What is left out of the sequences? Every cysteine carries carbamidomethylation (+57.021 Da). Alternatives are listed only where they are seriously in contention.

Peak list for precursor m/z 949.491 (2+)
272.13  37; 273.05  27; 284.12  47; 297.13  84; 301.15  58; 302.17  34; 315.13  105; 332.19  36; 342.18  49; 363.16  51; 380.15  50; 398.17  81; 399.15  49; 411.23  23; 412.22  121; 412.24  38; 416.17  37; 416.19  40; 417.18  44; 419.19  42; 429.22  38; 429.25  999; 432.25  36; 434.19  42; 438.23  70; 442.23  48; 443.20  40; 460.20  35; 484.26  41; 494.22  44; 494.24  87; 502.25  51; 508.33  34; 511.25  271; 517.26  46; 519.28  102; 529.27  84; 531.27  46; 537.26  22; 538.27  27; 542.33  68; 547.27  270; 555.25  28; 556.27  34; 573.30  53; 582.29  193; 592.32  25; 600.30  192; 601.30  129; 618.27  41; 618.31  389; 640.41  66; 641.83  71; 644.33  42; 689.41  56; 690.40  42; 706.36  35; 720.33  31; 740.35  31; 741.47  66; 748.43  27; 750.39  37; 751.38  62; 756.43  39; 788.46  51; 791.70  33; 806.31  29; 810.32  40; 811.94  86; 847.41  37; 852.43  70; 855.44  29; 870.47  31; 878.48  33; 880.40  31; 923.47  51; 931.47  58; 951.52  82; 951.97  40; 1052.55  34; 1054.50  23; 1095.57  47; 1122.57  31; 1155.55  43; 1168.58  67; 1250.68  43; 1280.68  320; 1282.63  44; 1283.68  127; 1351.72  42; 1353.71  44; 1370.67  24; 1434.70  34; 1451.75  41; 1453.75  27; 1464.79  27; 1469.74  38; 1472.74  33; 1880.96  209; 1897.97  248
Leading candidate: STSGTLAPMTYVFIPANK
Assignment confidence: confident, 99%
Modified residues: none; Calculated monoisotopic mass: 1896.9655 Da; Matched intensity: 43%; Neutral mass: 1896.967 Da
Fragment matches: y3+ = 332.19, y4+ = 429.25, y5+ = 542.33, y6+ = 689.41, y7+ = 788.46, y8+ = 951.52, y10++ = 592.32, y11+ = 1280.68, y12+ = 1351.72, y13+ = 1464.79, y15++ = 811.94, y16++ = 855.44, b5+ = 434.19, b6+ = 547.27, b7+ = 618.31, b14+ = 1469.74, y4-NH3+ = 412.22, b4-H2O+ = 315.13, b5-H2O+ = 416.17, b6-H2O+ = 529.27, b7-H2O+ = 600.30, b14-H2O+ = 1451.75, a6+ = 519.28

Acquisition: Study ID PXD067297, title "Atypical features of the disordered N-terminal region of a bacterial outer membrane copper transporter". Organism(s): Caulobacter vibrioides NA1000. Periplasmic/OM extraction with Zwittergent, FASP digestion with trypsin or trypsin/Glu-C, nanoElute C18 column, timsTOF Pro PASEF, Mascot search. Experimental condition: strain: NA1000; medium: PYE. Peptides were generated by digestion with trypsin. Note that the instrument was timsTOF Pro.